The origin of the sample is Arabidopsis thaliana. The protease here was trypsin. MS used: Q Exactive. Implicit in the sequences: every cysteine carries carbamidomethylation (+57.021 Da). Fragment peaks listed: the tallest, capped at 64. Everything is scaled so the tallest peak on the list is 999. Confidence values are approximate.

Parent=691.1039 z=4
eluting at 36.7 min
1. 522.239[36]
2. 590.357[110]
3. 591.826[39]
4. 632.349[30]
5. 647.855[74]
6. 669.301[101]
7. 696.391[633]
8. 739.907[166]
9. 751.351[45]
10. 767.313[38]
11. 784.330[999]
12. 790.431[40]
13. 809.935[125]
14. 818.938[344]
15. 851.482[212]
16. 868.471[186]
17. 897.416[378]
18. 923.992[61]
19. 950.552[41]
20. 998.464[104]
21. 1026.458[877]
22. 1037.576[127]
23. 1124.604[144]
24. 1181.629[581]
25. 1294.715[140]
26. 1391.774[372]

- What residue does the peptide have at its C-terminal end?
  It is lysine (K).

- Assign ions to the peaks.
    784.330 b6
  1026.458 b8
  696.391 y13^2
  1181.629 y11
  897.416 b7
  1391.774 y13
  818.938 y16^2
  851.482 y7
  868.471 y17^2
  739.907 y14^2
  1124.604 y10
  1294.715 y12
  1037.576 y9
  809.935 y16-18^2
  590.357 y5
  998.464 a8
  669.301 b5
  647.855 y12^2
  923.992 y18-18^2
  950.552 y8
  790.431 y15^2
  767.313 b6-17
  522.239 b4

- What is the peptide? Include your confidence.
  RYDSFDIEVGTSPLGSSVNFSSLRK
Estimated confidence: high

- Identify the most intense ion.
  It is b6 at m/z 784.330: the first 6 residues (RYDSFD), charge 1+.

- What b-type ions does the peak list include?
  b4, b5, b6, b7 and b8.